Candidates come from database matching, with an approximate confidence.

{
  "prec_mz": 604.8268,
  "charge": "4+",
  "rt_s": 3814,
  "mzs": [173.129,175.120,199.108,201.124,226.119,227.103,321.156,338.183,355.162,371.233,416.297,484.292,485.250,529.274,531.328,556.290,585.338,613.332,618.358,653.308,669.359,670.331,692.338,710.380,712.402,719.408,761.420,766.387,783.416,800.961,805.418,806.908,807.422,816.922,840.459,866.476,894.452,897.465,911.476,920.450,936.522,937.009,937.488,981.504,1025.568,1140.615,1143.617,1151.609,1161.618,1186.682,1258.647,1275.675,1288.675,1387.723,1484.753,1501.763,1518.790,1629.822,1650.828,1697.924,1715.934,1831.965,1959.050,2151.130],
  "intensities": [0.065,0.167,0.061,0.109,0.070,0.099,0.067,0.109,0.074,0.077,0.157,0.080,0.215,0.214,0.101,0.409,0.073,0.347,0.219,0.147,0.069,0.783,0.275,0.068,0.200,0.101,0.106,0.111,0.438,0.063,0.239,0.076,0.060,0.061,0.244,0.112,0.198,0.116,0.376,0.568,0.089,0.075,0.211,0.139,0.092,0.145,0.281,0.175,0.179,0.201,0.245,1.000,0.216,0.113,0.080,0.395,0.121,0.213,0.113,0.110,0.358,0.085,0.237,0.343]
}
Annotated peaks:
- 585.338: y10-NH3++
- 761.420: y6
- 800.961: y14++
- 936.522: y17++
- 1186.682: y10
- 1697.924: y15-H2O
- 1715.934: y15
- 1959.050: y18
Assignment: TGIWSGVDASQKPTKVWSDILK, probability 90%
Modified residues: none
Mass error: -0.7 ppm
Backbone bonds with an ion: 6 of 21
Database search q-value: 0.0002
Source protein: Adenylate kinase (ADK1, Q5A4Q1)
Position in protein: 223-244
Protein's organism: Candida albicans
Observed mass: 2415.278 Da
Residues the ladder does not order: T1-W4, G6-V7, A9-K12, P13-V16, W17-K22
Apparently also in the isolation window: SIRGDYLDKLNPEQLNAFYR (4+, m/z 603.81): y1 175.120, b2 201.124, y2 338.183, y3 485.250, b5 529.274, y4 556.290, y5 670.331, b6 692.338, y6 783.416, b7 805.418, y7 911.476, b8 920.450, b11 1275.675, b13 1501.763, b14 1629.822

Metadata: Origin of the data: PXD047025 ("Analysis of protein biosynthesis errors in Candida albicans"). Species of origin: Candida albicans. The sample: strain: T0; genotype: wild type; material: cells; medium: YPD; time: exponential phase (OD 1.0-1.5). The digesting enzyme was trypsin. Instrument used: Q Exactive.